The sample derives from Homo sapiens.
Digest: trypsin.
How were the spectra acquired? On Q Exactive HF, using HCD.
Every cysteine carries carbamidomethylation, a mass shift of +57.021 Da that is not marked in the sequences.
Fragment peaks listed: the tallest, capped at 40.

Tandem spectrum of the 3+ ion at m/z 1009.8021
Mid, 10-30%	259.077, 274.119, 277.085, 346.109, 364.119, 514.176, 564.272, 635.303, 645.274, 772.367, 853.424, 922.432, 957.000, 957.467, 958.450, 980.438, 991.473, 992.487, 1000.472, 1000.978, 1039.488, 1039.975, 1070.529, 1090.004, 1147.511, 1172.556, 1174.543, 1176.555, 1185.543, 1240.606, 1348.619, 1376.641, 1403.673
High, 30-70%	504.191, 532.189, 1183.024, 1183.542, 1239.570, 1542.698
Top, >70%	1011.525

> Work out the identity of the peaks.
259.077: b2-H2O; 277.085: b2; 346.109: b3-H2O; 364.119: b3; 532.189: b4-H2O; 564.272: y5; 635.303: y6; 645.274: b5-H2O; 772.367: y7; 922.432: y17++; 957.467: y9; 1039.488: y19++; 1070.529: y10; 1090.004: y20++; 1147.511: y21++; 1174.543: y22-NH3++; 1183.024: y22++; 1185.543: y11; 1239.570: y23++; 1348.619: y12; 1542.698: b14

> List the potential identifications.
EM[+15.9949]SWIADTYASTIGHYDINAHACVTGK, 99%